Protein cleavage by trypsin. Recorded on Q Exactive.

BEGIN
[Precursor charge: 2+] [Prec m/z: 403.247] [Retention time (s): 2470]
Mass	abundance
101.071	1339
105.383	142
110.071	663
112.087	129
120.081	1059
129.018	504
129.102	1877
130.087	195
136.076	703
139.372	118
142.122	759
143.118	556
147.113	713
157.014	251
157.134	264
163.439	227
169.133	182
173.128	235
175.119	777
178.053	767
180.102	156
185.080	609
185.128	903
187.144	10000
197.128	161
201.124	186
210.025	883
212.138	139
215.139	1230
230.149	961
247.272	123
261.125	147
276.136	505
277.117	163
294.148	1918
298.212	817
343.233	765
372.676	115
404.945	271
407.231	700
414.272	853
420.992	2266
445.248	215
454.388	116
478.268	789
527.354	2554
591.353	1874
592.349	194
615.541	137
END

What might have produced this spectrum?
1. TILALM(+15.99)K, secure

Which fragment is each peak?
y1 +K (147.113), y2 +M(+15.99) (294.148), y3 +L (407.231), y4 +A (478.268), y5 +L (591.353), b2 +TI (215.139), y1-H2O (129.102), y1-NH3 (130.087), y2-CH4SO (230.149), y2-H2O (276.136), y3-CH4SO (343.233), y4-CH4SO (414.272), y5-CH4SO (527.354), b2-H2O (197.128), a2 (187.144), int(LA-CO) (157.134), int(LA) (185.128), int(LM(+15.99)) (261.125), int(ILA) (298.212), int(LALM(+15.99)) (445.248)

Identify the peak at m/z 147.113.
The ion observed at m/z 147.113 is y1. It represents the last residue (K), charge 1+.

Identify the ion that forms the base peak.
That's a2 at m/z 187.144, in other words the first 2 residues (TI), charge 1+, minus CO.